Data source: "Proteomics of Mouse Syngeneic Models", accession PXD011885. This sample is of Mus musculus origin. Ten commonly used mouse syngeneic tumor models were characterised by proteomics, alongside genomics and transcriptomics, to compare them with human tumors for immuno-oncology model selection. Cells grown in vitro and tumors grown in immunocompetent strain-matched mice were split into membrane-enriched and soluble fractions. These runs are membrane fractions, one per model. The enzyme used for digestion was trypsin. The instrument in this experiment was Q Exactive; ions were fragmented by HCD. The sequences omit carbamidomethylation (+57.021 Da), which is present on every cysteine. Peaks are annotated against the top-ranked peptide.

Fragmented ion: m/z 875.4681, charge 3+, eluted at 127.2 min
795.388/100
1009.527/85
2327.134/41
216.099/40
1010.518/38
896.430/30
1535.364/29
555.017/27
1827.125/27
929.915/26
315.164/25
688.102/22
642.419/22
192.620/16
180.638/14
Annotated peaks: 795.388 = y7; 896.430 = y8; 1009.527 = y9; 216.099 = b2; 315.164 = b3
Best candidate: SQVTEYLEPVVLGTVITPTEYTGK (toss-up)
Precursor neutral mass: 2623.382 Da